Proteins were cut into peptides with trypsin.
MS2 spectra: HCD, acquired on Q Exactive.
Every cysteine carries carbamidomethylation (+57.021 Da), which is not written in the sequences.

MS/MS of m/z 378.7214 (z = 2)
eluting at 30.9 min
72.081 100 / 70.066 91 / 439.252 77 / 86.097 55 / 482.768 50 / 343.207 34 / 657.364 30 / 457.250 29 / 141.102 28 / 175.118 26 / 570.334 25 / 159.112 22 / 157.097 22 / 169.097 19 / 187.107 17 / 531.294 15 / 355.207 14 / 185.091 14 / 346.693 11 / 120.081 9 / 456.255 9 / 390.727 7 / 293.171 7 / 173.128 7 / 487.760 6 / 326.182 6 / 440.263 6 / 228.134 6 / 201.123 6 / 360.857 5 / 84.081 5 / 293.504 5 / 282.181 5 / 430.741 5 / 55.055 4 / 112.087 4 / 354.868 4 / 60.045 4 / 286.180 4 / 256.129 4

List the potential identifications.
1. VSLNPAR (firm)

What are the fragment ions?
60.045: immonium S | 70.066: immonium P | 72.081: immonium V | 86.097: immonium L/I | 112.087: immonium R-NH3 | 159.112: a2 | 169.097: b2-H2O | 173.128: int. SL-CO | 175.118: y1 | 187.107: b2 | 201.123: int. SL | 228.134: int. LN | 282.181: b3-H2O | 326.182: y3-NH3 | 343.207: y3 | 457.250: y4 | 570.334: y5 | 657.364: y6

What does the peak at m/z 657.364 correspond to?
The ion y6 gives the peak at m/z 657.364; it corresponds to the last 6 residues (SLNPAR), charge 1+.